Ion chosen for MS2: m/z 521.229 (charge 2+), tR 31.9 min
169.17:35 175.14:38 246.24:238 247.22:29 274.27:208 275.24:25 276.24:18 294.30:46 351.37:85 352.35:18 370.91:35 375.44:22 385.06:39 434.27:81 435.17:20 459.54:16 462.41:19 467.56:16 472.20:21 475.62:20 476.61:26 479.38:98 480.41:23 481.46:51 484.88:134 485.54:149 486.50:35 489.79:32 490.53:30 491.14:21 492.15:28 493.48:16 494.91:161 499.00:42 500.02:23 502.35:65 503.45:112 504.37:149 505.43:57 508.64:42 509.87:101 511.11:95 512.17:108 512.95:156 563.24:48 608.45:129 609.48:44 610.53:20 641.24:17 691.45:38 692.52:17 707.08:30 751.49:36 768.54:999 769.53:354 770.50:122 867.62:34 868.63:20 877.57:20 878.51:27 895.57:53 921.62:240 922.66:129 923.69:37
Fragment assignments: a2 at 246.24, b2 at 274.27, y2 at 294.30, y3 at 351.37, y3 iso1 at 352.35, b3 at 434.27, b3 iso1 at 435.17, y4-NH3 at 462.41, y4 at 479.38, y4 iso1 at 480.41, parent-H2O²⁺ at 512.17, b4 at 563.24, y5 at 608.45, y5 iso1 at 609.48, b5 at 691.45, b5 iso1 at 692.52, y6-NH3 at 751.49, y6 at 768.54, y6 iso1 at 769.53, y7 at 867.62, y7 iso1 at 868.63, b7-NH3 at 878.51, b7 at 895.57
Proposed peptides: {"C[Propionamide]VC[Carbamidomethyl]EQGFK": "fairly high, 90%"}
Mods: propionamide on C1 and carbamidomethylation on C3
Molecular formula: C43H68N12O14S2
Explained intensity: 53%
Cleavages seen: 7 of 7
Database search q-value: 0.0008
Protein: Tenascin (TNC, P24821)
Location: 454-461
Taxon: Homo sapiens
Stretches of unproven order: none

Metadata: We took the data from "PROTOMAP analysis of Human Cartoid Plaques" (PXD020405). The analysed material came from Homo sapiens. Experimental condition: material: carotid atherosclerotic plaque tissue; clinical group: carotid atherosclerosis; method: SDS-PAGE in-gel tryptic digest, label-free LC-MS/MS; fraction: gel band 3. Digested with trypsin. The method of fragmentation was CID. Fragment tolerance: 0.5 m/z.